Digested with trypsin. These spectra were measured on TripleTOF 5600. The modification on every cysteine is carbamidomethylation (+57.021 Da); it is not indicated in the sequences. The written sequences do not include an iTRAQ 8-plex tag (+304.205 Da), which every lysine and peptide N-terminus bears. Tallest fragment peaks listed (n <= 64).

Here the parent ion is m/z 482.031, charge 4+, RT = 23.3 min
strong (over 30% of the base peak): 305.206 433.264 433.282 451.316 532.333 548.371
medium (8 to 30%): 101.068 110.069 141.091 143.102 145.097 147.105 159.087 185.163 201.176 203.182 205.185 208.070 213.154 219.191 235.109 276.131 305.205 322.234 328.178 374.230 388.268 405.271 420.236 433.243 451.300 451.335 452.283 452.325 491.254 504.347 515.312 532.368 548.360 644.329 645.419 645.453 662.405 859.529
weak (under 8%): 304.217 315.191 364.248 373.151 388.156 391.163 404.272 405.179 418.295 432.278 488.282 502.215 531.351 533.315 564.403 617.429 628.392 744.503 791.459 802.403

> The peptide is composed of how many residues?
11 residues long.

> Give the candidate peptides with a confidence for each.
  QVLVDFQENPK [99%]

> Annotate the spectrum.
y1 at 451.32 | y2 at 548.37 | y3 at 662.41 | y4 at 791.46 | b1 at 433.26 | b2 at 532.33 | b3 at 645.42 | b4 at 744.50 | b5 at 859.53 | y2-NH3 at 531.35 | b2-NH3 at 515.31 | b3-NH3 at 628.39 | a1 at 405.27 | a2 at 504.35 | a3 at 617.43

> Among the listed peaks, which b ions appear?
b1, b2, b3, b4 and b5.

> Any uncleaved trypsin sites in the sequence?
Missed cleavages: none.